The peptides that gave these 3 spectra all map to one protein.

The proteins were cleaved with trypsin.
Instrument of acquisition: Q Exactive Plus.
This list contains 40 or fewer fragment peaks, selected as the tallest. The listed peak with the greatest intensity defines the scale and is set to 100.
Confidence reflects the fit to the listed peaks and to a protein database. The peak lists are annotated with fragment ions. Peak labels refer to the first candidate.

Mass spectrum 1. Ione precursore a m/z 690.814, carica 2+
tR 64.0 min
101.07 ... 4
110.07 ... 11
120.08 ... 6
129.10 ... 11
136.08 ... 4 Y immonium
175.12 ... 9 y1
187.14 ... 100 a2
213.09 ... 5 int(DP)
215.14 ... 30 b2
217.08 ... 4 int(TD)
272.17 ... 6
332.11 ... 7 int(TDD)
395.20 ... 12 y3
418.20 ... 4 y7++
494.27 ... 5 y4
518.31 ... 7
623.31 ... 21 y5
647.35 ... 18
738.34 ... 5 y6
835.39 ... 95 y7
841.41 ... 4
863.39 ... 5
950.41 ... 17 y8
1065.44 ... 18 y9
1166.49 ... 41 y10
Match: TLTDDPDEVYGR [90%]

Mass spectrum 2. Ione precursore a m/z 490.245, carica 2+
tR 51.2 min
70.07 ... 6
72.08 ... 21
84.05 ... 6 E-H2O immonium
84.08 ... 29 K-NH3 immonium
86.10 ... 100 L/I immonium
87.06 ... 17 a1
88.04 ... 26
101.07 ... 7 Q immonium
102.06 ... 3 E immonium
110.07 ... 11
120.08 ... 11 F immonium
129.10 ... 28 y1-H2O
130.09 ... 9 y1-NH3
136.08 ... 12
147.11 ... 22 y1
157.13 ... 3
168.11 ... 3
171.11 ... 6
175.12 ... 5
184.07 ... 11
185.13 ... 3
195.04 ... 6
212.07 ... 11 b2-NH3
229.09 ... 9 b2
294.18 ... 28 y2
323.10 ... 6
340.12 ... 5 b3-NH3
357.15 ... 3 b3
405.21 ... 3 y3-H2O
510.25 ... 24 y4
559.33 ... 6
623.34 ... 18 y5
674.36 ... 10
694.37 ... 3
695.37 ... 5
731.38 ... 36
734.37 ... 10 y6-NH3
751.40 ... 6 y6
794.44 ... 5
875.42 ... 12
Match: NNQLSEFK [99%]

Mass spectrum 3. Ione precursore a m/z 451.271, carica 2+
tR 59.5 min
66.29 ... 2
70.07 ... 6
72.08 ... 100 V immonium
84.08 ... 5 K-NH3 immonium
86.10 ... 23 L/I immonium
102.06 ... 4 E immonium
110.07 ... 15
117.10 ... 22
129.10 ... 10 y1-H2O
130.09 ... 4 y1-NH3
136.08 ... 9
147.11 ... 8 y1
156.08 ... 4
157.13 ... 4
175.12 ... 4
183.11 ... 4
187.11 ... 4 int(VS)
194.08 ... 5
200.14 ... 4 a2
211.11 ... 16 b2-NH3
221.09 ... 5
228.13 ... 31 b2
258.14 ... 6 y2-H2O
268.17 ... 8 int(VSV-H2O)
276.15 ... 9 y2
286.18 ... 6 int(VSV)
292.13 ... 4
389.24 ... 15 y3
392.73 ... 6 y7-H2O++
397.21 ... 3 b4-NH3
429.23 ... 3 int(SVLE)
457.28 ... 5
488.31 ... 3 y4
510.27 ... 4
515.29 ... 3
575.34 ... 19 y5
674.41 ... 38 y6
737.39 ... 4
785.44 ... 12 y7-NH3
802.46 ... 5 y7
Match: VQVSVLEK [99%]

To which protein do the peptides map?
Osmiophilic body protein G377 (PBANKA_1463000, A0A509B231).